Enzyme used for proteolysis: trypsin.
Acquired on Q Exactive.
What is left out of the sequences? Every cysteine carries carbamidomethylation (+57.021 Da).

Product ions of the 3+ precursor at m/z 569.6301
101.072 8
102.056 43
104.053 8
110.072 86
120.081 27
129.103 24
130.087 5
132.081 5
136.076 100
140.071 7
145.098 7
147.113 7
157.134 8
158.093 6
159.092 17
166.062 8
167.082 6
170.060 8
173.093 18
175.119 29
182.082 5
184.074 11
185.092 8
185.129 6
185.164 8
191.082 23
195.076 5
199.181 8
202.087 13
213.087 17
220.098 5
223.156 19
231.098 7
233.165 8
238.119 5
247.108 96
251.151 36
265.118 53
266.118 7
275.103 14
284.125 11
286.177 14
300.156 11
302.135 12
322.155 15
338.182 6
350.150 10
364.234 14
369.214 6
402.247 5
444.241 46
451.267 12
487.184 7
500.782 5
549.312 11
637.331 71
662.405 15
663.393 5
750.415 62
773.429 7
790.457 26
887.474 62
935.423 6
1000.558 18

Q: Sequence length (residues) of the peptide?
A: The peptide is 14 residues long.

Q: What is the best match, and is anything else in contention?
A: EYETALIHLGELYR
Conf.: high, 99%

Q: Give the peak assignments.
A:
imm(Y)	136.076
imm(H)	110.072
y5	637.331
y6	750.415
y7	887.474
a2	265.118
y7++	444.241
a1	102.056
internal IH	251.151
y1	175.119
internal IH-CO	223.156
y8	1000.558
internal TA	173.093
internal ET-H2O	213.087
internal TAL	286.177
internal LIH	364.234
b2-H2O	275.103
internal ETA	302.135
y3	451.267
internal ETA-H2O	284.125
internal LGE	300.156
internal AL-CO	157.134
internal ET	231.098
internal TA-CO	145.098
internal AL	185.129
y2	338.182
y1-NH3	158.093
y8++	500.782

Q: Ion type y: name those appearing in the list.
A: y1, y2, y3, y5, y6, y7 and y8.

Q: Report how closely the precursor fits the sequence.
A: Computed m/z 569.6298, giving +0.5 ppm error.